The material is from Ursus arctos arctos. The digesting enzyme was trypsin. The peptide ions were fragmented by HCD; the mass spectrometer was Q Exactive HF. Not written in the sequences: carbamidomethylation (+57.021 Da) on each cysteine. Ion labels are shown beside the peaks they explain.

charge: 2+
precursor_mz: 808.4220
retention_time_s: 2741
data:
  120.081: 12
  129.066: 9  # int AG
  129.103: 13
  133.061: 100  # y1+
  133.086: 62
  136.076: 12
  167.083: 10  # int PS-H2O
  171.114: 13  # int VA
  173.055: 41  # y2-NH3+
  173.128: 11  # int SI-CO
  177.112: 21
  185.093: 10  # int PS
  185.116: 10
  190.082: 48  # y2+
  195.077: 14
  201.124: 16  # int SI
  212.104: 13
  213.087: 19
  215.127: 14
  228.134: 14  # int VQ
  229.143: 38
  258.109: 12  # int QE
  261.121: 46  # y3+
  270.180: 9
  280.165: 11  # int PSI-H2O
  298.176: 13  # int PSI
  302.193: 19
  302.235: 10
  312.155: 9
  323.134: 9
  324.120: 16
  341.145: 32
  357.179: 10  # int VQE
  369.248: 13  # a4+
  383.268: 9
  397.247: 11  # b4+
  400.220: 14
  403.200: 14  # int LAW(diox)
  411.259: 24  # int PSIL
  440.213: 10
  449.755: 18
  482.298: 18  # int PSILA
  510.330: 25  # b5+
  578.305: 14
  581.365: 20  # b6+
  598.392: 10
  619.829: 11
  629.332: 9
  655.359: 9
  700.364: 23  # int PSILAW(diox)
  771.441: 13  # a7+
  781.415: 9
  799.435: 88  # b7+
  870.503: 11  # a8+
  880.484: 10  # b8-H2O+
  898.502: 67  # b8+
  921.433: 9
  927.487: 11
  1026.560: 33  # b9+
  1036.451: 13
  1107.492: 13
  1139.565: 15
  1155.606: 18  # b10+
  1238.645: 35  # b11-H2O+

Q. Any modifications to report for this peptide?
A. Yes, it has dioxidation on W7.

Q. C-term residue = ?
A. Residue: asparagine (N).

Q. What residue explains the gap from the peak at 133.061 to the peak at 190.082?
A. For a gap of 57.021, the match is glycine (G), with residue mass 57.021.

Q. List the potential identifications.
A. VPSILAW(diox)VQETVAGN
Confidence: 90%

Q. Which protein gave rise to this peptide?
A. Haptoglobin (A0A452S2W8, Ursus americanus), residues 332 to 346 (other genes whose proteins hold it: 1).

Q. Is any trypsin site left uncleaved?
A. No missed cleavages.

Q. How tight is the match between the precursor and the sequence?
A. m/z calculated: 808.4199. Resulting error: +2.5 ppm.